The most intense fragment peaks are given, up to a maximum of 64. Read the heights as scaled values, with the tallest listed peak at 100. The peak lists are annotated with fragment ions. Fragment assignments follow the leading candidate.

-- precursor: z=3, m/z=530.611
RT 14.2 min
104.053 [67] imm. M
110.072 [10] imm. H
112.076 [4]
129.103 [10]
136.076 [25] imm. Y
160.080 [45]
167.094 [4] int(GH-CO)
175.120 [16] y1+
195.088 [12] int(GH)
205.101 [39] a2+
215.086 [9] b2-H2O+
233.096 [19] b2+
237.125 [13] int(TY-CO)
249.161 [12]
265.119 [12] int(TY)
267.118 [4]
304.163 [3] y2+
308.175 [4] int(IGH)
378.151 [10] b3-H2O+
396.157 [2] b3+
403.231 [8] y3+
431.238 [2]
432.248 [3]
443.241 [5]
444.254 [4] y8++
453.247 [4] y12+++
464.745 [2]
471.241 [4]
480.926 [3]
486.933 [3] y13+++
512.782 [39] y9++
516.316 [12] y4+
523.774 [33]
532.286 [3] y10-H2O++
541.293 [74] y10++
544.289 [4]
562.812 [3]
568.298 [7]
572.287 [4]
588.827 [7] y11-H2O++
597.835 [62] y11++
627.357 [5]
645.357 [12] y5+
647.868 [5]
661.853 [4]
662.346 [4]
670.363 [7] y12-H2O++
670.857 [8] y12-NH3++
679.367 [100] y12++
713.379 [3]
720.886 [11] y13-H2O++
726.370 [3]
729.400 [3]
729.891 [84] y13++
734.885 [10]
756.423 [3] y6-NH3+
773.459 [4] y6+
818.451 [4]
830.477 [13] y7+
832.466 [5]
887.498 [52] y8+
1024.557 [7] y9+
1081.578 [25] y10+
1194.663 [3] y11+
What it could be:
- MTYIGHGGKEIVER: 99%
Formula: C69H112N20O21S | Calculated mass: 1588.8032 Da | Bonds covered: 13 of 13 | Stretches of unproven order: none

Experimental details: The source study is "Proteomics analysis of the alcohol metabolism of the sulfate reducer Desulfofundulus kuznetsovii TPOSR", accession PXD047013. The sample derives from Desulfofundulus sp. TPOSR. Sample details: strain: TPOSR (DSM 110707); genome: GCF_011393055.1; material: cells; treatment: lactate (20 mM) as electron donor; time: mid-exponential phase. Protease for the digest: trypsin. Spectra from Orbitrap Exploris 480, fragmentation method HCD.